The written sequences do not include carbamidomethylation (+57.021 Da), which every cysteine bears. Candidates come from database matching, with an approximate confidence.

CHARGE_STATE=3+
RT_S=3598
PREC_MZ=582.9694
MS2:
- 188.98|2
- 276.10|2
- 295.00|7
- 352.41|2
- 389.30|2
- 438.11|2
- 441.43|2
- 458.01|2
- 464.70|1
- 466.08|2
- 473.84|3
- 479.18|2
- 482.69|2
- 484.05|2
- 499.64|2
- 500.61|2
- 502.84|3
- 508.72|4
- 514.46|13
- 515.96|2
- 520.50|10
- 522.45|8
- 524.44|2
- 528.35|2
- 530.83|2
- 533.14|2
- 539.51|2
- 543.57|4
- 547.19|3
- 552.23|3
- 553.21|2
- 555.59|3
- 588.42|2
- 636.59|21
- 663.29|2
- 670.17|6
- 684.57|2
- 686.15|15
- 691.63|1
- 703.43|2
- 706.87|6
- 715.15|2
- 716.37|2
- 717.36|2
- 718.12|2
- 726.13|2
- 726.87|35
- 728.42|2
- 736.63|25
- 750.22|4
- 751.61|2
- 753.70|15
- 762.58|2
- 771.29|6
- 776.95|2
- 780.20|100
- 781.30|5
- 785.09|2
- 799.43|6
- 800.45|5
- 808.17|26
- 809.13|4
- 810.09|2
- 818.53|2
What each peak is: 588.42 = y5 | 703.43 = y6 +D | 473.84 = y8²⁺ +KD | 522.45 = y9²⁺ +P | 636.59 = y11²⁺ +DL | 686.15 = y12²⁺ +V | 780.20 = y14²⁺ +ST | 520.50 = y14³⁺ | 736.63 = y13²⁺ or b14²⁺
Putative peptide: GMSTVDLPKDDAKLKE (99%)
Molecular formula: C74H127N19O27S | Intensity explained: 45% | Stretches of unproven order: G1-M2, S3-T4, D6-L7, K9-D10, A12-E16

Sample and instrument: The sample analysed here came from Schizosaccharomyces pombe OY26. Sample conditions: strain: oy26; material: whole cell lysate; extract: in-gel digest with GluC. The proteins had been digested by Glu-C. Fragmentation by CID; spectra measured on LTQ Orbitrap Elite. The fragment scans are low resolution (about ±0.5 m/z).